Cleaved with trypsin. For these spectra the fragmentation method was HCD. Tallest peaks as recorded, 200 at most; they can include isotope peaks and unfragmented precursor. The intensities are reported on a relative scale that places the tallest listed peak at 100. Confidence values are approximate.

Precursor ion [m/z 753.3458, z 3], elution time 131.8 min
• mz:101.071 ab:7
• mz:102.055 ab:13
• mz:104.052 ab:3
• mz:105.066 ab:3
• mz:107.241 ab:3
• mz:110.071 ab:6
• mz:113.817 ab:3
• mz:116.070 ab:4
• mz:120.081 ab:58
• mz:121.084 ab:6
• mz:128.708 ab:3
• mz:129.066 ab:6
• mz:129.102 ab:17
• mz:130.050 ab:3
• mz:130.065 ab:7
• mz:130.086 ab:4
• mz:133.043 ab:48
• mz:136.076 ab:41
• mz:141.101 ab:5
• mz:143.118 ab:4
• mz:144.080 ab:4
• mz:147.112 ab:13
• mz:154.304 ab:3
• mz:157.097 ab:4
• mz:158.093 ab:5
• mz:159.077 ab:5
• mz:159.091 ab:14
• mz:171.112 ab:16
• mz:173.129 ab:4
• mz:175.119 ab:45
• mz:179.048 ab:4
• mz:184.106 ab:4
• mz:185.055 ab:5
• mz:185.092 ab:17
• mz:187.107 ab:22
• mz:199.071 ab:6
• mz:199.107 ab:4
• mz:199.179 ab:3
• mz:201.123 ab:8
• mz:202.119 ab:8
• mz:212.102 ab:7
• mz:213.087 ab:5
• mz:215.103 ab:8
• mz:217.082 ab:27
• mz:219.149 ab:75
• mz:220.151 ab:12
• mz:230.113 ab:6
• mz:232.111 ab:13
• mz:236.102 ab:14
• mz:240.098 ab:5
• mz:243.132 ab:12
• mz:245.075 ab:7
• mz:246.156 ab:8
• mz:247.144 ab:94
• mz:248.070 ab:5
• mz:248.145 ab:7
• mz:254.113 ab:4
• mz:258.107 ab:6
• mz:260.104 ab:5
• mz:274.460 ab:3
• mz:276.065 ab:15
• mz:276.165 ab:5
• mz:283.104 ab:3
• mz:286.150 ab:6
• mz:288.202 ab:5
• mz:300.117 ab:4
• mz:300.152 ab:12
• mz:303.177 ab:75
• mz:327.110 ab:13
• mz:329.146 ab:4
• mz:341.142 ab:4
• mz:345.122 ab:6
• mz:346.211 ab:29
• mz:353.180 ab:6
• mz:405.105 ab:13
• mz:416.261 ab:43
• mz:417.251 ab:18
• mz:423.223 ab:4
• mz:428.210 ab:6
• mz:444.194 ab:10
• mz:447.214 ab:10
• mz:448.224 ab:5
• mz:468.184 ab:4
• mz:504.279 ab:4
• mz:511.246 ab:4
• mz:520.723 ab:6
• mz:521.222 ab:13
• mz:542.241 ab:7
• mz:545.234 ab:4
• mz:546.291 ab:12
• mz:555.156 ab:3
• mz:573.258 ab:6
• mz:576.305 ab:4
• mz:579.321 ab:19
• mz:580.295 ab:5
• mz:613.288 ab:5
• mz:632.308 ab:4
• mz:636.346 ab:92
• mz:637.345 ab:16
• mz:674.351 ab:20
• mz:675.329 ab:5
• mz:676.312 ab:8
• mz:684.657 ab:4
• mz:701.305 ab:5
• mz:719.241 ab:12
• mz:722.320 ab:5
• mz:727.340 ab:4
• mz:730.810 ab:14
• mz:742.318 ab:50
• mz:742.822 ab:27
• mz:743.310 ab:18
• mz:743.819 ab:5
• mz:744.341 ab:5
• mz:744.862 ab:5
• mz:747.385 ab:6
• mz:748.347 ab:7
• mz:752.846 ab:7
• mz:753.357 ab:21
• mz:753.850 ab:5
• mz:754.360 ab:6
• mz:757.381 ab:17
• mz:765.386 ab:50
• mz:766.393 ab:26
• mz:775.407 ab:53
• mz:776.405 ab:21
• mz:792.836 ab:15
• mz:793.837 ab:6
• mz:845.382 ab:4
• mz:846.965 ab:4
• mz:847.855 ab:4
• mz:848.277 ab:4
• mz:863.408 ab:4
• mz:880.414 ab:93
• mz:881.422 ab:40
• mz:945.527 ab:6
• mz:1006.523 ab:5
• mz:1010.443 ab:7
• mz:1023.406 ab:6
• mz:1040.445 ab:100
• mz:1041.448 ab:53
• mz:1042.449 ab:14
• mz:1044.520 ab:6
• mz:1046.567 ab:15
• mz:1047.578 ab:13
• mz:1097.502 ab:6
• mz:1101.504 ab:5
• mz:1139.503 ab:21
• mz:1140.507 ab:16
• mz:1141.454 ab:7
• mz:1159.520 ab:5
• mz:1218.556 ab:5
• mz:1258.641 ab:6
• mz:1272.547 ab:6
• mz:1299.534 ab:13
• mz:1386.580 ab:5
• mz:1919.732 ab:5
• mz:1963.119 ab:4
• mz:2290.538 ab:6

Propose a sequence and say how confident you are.
FVVAEQTPSC(cam)VC(cam)DEGYIGAR - very high

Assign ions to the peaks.
y9+: 1040.445
b2+: 247.144
y8+: 880.414
y6+: 636.346
a2+: 219.149
y3+: 303.177
imm F: 120.081
y9+ isotope: 1041.448
y7+: 765.386
y13++: 742.318
imm C(cam): 133.043
y1+: 175.119
y4+: 416.261
imm Y: 136.076
y8+ isotope: 881.422
b3+: 346.211
int DE-CO: 217.082
y13++ isotope: 742.822
y7+ isotope: 766.393
y10+: 1139.503
b6+: 674.351
y5+: 579.321
b4+: 417.251
b7-H2O+: 757.381
int PS: 185.092
y6+ isotope: 637.345
y10+ isotope: 1140.507
int VA: 171.112
int C(cam)D: 276.065
y14++: 792.836
y9+ 2nd isotope: 1042.449
y11+: 1299.534
int PSC(cam)-H2O: 327.110
imm E: 102.055
int C(cam)V-CO: 232.111
int C(cam)DE: 405.105
a2+ isotope: 220.151
b5+: 546.291
int PSC(cam)V: 444.194
y2+: 246.156
int QT-CO: 202.119
imm Q: 101.071
b2+ isotope: 248.145
int DE: 245.075
int QT-H2O: 212.102
int GA: 129.066
y9-NH3+: 1023.406
int VAEQ: 428.210
y9++: 520.723
y7-H2O+: 747.385
int QT: 230.113
imm F isotope: 121.084
int PSC(cam): 345.122
int EQ: 258.107
y3-NH3+: 286.150
int EQ-H2O: 240.098
y12+: 1386.580
int C(cam)V: 260.104
b10-H2O+: 1101.504
int SC(cam): 248.070
y1-NH3+: 158.093
int PS-CO: 157.097
y15-H2O++: 847.855
int TP: 199.107
int AEQ: 329.146
int VA-CO: 143.118

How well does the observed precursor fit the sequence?
Error in ppm: +0.5 (calculated m/z 753.3454).

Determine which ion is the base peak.
The signal at m/z 1040.445 is annotated y9+: the last 9 residues (CDEGYIGAR), charge 1+.

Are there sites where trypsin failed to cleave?
Zero.

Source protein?
Probetacellulin (BTC, P35070), residues 84 to 103.